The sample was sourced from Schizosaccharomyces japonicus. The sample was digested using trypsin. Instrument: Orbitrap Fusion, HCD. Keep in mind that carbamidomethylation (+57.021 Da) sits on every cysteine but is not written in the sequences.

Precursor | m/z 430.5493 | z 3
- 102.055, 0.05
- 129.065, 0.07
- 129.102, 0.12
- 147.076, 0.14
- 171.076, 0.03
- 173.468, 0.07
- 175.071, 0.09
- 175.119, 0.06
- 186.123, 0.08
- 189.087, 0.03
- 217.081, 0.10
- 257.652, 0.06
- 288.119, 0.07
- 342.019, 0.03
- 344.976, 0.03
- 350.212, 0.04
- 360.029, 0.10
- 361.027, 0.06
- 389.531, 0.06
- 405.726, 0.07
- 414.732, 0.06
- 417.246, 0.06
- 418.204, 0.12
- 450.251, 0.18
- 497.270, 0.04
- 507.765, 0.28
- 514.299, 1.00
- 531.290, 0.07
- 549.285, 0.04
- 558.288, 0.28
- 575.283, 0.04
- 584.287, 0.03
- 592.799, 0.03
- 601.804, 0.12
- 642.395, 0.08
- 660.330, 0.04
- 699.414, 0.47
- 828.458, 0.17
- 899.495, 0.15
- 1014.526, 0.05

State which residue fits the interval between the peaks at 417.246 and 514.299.
With a residue mass of 97.053, proline (P) matches the gap of 97.053.

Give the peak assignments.
  102.06 imm E
  147.08 a2+
  171.08 internal ST-H2O
  175.07 b2+
  175.12 y1+
  186.12 internal GK
  189.09 internal ST
  217.08 internal TD
  257.65 y4++
  288.12 internal TDA
  350.21 y6++
  405.73 y7-H2O++
  414.73 y7++
  417.25 y3+
  450.25 y8++
  497.27 y4-NH3+
  507.77 y9++
  514.30 y4+
  549.29 y10-H2O++
  558.29 y10++
  592.80 y11-H2O++
  601.80 y11++
  642.40 y5+
  699.41 y6+
  828.46 y7+
  899.50 y8+
  1014.53 y9+

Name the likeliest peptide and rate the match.
SSTDAEGKPLER
How sure: 99%

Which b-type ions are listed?
b2.

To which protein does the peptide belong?
Elongation factor 2 (eft2b, B6JXX7), residues 260 to 271.